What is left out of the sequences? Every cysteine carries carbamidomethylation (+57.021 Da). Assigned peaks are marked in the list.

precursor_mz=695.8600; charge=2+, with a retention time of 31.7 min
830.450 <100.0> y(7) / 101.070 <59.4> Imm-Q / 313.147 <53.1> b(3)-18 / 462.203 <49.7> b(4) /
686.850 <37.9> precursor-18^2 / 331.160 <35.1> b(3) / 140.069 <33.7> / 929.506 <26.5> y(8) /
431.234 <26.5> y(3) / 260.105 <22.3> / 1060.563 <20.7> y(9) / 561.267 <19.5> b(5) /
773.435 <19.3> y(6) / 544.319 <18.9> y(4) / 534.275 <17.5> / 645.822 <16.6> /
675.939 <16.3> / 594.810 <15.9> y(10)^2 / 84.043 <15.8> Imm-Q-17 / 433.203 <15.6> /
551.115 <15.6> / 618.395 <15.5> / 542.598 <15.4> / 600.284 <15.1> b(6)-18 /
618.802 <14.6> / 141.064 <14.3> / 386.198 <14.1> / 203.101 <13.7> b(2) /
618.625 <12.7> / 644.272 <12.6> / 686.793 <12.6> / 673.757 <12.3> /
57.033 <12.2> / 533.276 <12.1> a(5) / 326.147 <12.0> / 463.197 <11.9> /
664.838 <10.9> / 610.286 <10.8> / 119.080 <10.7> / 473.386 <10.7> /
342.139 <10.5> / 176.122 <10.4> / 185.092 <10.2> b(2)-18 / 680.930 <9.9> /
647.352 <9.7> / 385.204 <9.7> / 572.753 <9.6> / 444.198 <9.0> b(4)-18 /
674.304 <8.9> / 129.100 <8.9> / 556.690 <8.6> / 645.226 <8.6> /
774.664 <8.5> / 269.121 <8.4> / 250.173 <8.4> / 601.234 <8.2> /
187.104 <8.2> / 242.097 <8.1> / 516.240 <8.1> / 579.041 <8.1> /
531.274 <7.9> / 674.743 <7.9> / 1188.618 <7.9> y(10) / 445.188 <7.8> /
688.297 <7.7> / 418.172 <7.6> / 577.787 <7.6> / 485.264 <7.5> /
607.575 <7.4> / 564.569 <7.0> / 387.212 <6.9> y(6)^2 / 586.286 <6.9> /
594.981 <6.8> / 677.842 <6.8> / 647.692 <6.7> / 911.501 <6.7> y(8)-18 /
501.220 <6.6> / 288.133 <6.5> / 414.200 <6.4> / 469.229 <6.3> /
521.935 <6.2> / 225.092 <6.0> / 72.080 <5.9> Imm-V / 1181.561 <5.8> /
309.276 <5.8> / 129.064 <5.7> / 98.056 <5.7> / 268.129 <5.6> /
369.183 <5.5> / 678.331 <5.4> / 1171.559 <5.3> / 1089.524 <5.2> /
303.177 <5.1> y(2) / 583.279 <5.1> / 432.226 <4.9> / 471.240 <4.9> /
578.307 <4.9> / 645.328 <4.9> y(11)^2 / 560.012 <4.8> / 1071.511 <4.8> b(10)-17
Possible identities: {"TTQMVGTQIQQR": "99%"}
PTMs: none
Monoisotopic mass: 1389.7034 Da
Precursor mass error: +1.4 ppm
Share of listed intensity explained: 46%
Bonds covered: 9 of 11
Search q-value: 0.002
Protein match: Peptidase M48 domain-containing protein (HFX_2085, I3R6B6)
Residues: 10-21
Species: Haloferax mediterranei
Neutral mass: 1389.705 Da
Order taken from the database: T7-Q8, Q11-R12

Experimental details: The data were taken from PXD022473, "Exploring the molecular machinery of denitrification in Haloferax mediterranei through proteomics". This sample is of Haloferax mediterranei ATCC 33500 origin. Conditions of this sample: strain: R-4 (ATCC 33500); material: membrane fraction (detergent micelles); genotype: wild type; treatment: anaerobic with 50 mM nitrate (denitrifying); time: 6 days anaerobic incubation; medium: 20% salt water with 0.5% yeast extract; extract: Triton X-100 solubilised membrane proteins; method: reversed-phase peptide LC, positive ESI QTOF, Auto MS/MS. For digestion, trypsin was used. For these spectra the fragmentation method was CID.